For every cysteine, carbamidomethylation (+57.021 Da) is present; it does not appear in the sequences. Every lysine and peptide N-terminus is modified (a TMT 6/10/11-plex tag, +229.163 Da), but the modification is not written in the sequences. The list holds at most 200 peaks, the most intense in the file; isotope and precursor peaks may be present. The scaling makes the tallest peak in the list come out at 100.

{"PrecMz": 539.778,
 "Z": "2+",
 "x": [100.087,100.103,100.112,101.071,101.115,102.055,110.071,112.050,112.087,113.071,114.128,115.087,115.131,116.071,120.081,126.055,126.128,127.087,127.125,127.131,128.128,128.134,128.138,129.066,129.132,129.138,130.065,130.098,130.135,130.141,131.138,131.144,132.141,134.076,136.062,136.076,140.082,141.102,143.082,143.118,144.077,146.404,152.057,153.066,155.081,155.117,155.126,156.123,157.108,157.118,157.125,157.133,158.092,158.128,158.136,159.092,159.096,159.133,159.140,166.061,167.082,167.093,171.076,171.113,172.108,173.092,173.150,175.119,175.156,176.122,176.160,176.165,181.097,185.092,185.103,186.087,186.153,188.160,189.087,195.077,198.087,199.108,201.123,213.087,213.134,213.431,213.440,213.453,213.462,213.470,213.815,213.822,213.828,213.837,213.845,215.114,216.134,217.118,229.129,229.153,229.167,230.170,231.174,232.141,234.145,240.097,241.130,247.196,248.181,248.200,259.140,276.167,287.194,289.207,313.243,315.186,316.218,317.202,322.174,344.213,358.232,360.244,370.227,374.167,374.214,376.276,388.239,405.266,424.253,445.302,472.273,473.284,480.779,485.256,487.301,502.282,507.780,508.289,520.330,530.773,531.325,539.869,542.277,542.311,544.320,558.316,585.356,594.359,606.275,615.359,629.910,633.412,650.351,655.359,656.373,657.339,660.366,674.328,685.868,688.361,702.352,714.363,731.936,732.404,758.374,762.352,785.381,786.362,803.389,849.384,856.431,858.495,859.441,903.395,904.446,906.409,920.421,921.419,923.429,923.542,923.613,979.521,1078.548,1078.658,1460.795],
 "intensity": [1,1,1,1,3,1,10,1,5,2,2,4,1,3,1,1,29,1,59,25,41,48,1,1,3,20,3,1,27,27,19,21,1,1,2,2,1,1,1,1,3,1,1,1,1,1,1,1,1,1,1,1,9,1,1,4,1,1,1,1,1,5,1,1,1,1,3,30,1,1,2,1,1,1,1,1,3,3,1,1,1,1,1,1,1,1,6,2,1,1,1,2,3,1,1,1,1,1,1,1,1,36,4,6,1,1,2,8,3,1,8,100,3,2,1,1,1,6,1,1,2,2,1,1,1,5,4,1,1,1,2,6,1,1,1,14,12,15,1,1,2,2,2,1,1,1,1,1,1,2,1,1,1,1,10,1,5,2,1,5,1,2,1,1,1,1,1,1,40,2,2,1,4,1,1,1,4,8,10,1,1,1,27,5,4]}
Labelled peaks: y_1 +R = 175.119 | y_2 +T = 276.167 | y_6 = 762.352 | b_1 +S = 317.202 | b_2 +A = 388.239 | b_3 +N = 502.282 | b_4 +W = 688.361 | b_5 +D = 803.389 | y_1-H2O = 157.108 | y_1-NH3 = 158.092 | y_2-NH3 = 259.140 | y_3-NH3 = 374.167 | b_2-H2O = 370.227 | b_3-NH3 = 485.256 | b_5-H2O = 785.381 | b_5-NH3 = 786.362 | a_1 = 289.207 | a_2 = 360.244 | a_4 = 660.366 | parent-H2O++ = 530.773 | parent = 1078.548 | internal AN = 186.087 | R-NH3 immonium = 112.087 | W immonium = 159.092 | whole tag = 230.170 | tag reporter = 126.128 | tag reporter = 127.125 | tag reporter = 127.131 | tag reporter = 128.128 | tag reporter = 128.134 | tag reporter = 128.138 | tag reporter = 129.132 | tag reporter = 129.138 | tag reporter = 130.135 | tag reporter = 130.141 | tag reporter = 131.138 | tag reporter = 131.144 | tag reporter isotope = 132.141 | y_1 isotope = 176.122 | whole tag isotope = 231.174
Likeliest peptide: SANWDTR
How sure: 95%
Runners-up: none
Mods: only the fixed ones
Calculated monoisotopic mass: 1077.5406 Da
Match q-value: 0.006
From protein: TATA-binding protein-associated factor 172 (BTAF1, O14981)
Position in protein: 53-59
Observed mass: 1077.541 Da

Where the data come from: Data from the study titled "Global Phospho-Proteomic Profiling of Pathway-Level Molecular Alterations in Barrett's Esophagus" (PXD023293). Sample origin: Homo sapiens. Experimental condition: material: esophageal biopsy; multiplexed: Barrett's esophagus, paired adjacent normal and non-Barrett's control biopsies. Proteolytic enzyme: trypsin. Recorded on Q Exactive HF-X. Processing: isotope clusters collapsed and converted to charge 1; other peaks left as measured.